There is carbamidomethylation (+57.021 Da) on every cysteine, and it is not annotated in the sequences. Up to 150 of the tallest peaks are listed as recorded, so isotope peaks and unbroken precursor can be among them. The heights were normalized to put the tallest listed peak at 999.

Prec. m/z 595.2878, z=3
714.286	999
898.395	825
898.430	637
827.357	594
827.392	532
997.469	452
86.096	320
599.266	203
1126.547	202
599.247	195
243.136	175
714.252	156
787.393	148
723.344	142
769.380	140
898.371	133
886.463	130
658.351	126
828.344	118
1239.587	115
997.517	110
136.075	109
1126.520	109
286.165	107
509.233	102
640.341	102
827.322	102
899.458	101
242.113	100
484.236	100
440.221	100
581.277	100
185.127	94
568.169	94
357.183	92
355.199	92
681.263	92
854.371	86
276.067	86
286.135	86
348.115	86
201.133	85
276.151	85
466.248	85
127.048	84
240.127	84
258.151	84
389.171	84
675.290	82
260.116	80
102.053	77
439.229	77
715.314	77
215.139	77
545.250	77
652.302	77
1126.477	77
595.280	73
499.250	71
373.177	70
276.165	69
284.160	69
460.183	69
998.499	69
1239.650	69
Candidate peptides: {"GDLSTALEVAIDCYEK": 0.99}
Molecular formula: C76H122N18O29S
Monoisotopic mass: 1782.8346 Da
Precursor error: +3.9 ppm
Matched intensity: 51%
Protein: Leucine-rich PPR motif-containing protein, mitochondrial (LRPPRC, P42704)
Residues: 836-851
Protein's organism: Homo sapiens
Neutral mass: 1782.842 Da
Residues the ladder does not order: G1-L3, T5-A6, C13-Y14, E15-K16
Peak identities:
* 86.10 = imm(L/I)
* 136.08 = imm(Y)
* 185.13 = AL internal
* 215.14 = LE-CO internal
* 243.14 = LE internal
* 276.07 = DC internal
* 276.15 = y2
* 286.14 = b3
* 373.18 = b4
* 460.18 = AIDC internal
* 545.25 = b6
* 568.17 = DCYE internal
* 599.25 = y4
* 640.34 = b7-H2O
* 658.35 = b7
* 714.29 = y5
* 769.38 = b8-H2O
* 787.39 = b8
* 827.36 = y6
* 886.46 = b9
* 898.40 = y7
* 997.47 = y8
* 1126.52 = y9
* 1239.59 = y10

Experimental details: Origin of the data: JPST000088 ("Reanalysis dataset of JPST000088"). Source organism: Homo sapiens. Raw data were re-searched with three search engines and a combined score under target-decoy FDR control. Runs are repeated analyses of the same fibroblast line, with no experimental groups. Peptides were produced with trypsin as the protease. The instrument used was TripleTOF 5600.